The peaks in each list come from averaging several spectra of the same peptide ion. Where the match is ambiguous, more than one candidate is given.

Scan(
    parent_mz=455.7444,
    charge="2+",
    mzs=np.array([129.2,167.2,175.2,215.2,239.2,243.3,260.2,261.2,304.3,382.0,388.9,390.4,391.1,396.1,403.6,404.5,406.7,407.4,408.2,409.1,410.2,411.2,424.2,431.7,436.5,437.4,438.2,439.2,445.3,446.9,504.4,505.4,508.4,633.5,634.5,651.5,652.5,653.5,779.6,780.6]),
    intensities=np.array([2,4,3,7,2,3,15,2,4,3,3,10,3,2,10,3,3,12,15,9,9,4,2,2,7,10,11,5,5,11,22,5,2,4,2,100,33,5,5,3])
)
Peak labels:
651.5 → y(5)
652.5 → y(5) M+1
504.4 → y(4)
260.2 → b(2)
407.4 → b(3)
446.9 → precursor-18^2
390.4 → b(3)-17 or y(6)^2
505.4 → y(4) M+1
779.6 → y(6)
633.5 → y(5)-18
304.3 → y(2)
243.3 → b(2)-17
175.2 → y(1)
780.6 → y(6) M+1
508.4 → b(4)
Proposed peptide: MKFTVER
Probability: 0.99
Mods: none | Elemental formula: C40H67N11O11S | Calculated monoisotopic mass: 909.4742 Da | Intensity explained: 64% | Backbone bonds with an ion: 6 of 6 | Protein: Beta sliding clamp (dnaN, P0A988) | Position in protein: 1-7 | Species: Escherichia coli

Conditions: The origin of the sample is Escherichia coli. Fragmentation technique: CID. The fragment scans are low resolution (about ±0.5 m/z).